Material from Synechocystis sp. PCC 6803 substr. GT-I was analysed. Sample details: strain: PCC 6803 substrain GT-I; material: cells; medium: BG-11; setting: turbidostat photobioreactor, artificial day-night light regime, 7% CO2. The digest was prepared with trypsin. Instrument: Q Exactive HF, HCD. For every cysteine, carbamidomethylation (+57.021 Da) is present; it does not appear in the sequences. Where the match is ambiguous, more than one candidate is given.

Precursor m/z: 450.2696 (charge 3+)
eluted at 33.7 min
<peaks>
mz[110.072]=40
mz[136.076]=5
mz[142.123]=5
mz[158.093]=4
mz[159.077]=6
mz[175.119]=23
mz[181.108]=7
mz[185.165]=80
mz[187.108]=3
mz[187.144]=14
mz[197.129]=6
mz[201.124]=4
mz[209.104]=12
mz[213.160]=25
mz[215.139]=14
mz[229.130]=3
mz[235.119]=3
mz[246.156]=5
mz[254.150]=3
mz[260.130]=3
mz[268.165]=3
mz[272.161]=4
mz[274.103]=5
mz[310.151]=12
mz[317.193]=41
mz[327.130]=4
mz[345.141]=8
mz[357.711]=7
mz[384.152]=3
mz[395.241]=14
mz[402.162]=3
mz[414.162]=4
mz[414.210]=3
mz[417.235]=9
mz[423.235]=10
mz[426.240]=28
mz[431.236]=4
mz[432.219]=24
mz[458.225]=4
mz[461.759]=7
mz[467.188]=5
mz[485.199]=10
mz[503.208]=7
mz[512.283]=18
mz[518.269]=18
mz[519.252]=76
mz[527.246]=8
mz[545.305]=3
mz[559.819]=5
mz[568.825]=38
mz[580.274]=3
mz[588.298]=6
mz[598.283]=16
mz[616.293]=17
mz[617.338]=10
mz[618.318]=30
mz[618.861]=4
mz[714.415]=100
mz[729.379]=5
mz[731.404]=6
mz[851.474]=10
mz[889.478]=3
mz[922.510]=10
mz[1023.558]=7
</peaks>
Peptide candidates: {"LVITAHPTEIVR": "secure, 99%"}
Modifications: none
Molecular formula: C61H105N17O17
Monoisotopic mass: 1347.7874 Da
Matched intensity: 56%
Bond coverage: 6 of 11
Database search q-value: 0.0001
From protein: Phosphoenolpyruvate carboxylase (ppc, P74299)
Location: 198-209
Order taken from the database: L1-V2, P7-V11
Ion assignments: {"175.119": "y1", "714.415": "y6", "357.711": "y6++", "851.474": "y7", "426.240": "y7++", "922.510": "y8", "461.759": "y8++", "1023.558": "y9", "512.283": "y9++", "568.825": "y10++", "213.160": "b2", "158.093": "y1-NH3", "417.235": "y7-H2O++", "559.819": "y10-H2O++", "185.165": "a2", "181.108": "internal AH-CO", "187.144": "internal IT-CO", "197.129": "internal IT-H2O", "209.104": "internal AH", "215.139": "internal IT", "235.119": "internal HP", "310.151": "internal TAH", "423.235": "internal ITAH", "110.072": "imm H"}